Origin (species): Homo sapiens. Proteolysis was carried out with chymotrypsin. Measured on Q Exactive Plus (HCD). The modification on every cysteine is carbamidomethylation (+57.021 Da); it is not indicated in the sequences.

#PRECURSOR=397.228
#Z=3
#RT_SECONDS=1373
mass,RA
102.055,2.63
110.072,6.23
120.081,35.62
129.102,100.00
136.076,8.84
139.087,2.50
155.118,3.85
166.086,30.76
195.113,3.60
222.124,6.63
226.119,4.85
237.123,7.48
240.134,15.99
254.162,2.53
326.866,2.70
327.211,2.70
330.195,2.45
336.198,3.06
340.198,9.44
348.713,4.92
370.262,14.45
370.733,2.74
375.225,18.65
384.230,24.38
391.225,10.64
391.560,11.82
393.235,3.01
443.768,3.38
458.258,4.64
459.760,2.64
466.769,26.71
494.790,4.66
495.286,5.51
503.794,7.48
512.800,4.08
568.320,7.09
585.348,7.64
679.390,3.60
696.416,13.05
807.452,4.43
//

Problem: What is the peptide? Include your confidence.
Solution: EKPRLSNKAF, 0.99

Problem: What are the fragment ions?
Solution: 166.086 y1 | 237.123 y2 | 240.134 y4^2 | 679.390 y6 | 340.198 y6^2 | 466.769 y8^2 | 512.800 b9^2 | 458.258 y8-NH3^2 | 807.452 b7-H2O | 503.794 b9-H2O^2 | 102.055 a1 | 391.225 precursor-H2O^3 | 391.560 precursor-NH3^3 | 254.162 int. PR | 568.320 int. PRLSN | 696.416 int. PRLSNK | 120.081 imm(F)

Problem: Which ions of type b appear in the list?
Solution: b9.